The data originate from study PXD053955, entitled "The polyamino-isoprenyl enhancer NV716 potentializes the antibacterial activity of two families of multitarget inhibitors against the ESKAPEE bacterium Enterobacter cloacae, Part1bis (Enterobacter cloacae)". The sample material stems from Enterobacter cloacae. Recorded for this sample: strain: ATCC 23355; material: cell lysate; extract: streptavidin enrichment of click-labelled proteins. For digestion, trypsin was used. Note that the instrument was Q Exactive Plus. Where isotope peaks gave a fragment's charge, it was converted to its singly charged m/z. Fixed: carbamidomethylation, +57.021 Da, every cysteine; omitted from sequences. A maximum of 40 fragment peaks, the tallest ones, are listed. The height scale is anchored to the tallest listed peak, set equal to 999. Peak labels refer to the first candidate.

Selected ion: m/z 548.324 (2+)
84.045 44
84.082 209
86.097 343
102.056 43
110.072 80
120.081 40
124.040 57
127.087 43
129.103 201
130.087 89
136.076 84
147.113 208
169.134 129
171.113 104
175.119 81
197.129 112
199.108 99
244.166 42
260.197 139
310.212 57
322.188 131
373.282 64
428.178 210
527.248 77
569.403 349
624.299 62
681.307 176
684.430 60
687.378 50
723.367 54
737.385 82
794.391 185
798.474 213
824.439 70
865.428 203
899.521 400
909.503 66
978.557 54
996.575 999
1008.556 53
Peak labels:
84.082 immonium K-NH3
86.097 immonium L/I
129.103 y1-H2O
130.087 y1-NH3
147.113 y1
169.134 a2
171.113 PT-CO internal
197.129 b2
199.108 PT internal
260.197 y2
310.212 PVI internal
373.282 y3
428.178 PTND internal
527.248 b5
569.403 y5
624.299 b6
684.430 y6
723.367 b7
798.474 y7
899.521 y8
978.557 y9-H2O
996.575 y9
Rank 1: VPTNDPVILK (confidence 99%)
Elemental formula: C50H86N12O15
Calculated mass: 1094.6336 Da
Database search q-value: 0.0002
Taxon: Enterobacter cloacae
Observed mass: 1094.633 Da
Residues whose order the peaks leave open: none